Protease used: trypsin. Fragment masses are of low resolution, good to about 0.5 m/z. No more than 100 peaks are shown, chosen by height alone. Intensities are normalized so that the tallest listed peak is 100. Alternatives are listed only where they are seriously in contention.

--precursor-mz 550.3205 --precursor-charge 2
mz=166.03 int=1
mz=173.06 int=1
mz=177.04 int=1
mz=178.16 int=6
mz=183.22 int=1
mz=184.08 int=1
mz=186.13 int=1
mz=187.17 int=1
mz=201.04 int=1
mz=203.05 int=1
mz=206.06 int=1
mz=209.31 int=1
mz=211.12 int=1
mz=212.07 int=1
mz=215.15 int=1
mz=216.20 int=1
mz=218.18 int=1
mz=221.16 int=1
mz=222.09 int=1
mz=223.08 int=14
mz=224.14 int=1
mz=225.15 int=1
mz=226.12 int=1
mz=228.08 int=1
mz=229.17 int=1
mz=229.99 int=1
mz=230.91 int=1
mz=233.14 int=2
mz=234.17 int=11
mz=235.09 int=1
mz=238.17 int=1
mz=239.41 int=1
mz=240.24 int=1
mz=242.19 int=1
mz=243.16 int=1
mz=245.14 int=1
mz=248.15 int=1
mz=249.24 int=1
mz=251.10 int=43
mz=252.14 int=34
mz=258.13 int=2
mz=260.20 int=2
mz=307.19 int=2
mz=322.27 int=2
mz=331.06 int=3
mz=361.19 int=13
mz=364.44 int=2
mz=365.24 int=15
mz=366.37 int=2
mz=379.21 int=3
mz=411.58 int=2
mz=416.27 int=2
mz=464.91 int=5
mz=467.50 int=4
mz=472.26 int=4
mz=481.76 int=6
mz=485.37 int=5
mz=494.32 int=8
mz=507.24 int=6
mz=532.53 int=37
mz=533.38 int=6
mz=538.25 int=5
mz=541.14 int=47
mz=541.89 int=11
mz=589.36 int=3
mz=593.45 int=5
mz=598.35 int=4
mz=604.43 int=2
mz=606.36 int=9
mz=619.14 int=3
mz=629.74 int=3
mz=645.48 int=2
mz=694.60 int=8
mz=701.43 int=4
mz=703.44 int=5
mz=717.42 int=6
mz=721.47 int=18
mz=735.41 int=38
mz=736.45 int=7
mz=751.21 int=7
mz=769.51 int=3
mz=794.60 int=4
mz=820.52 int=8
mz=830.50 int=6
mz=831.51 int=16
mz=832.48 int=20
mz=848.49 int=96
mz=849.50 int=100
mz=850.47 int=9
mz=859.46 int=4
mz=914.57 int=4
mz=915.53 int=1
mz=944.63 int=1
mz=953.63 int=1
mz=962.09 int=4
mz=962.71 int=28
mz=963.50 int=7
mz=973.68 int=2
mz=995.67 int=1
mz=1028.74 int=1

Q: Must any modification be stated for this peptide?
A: Yes. To report: a heavy SILAC label on K9.

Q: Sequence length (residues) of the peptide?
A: 9 residues.

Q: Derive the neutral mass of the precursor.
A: 1098.626 Da, i.e. (m/z − 1.00728) × 2.

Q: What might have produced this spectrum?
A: HLQQVELPK[+8.0142] (near certain, 99%)

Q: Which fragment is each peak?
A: {"223.08": "a2+", "234.17": "y2-H2O+", "251.10": "b2+", "361.19": "b3-H2O+", "365.24": "y3+", "366.37": "y3+ M+1", "379.21": "b3+", "494.32": "y4+", "507.24": "b4+", "541.14": "parent-H2O++", "589.36": "b5-NH3+", "593.45": "y5+", "606.36": "b5+", "703.44": "y6-H2O+", "717.42": "b6-H2O+", "721.47": "y6+", "735.41": "b6+", "736.45": "b6+ M+1", "820.52": "a7+", "830.50": "b7-H2O+", "831.51": "y7-H2O+ or b7-NH3+", "832.48": "y7-NH3+", "848.49": "b7+", "849.50": "y7+", "850.47": "y7+ M+1", "962.71": "y8+"}

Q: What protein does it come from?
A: Carbamoyl phosphate synthase small chain (carA, P63729), residues 145 to 153.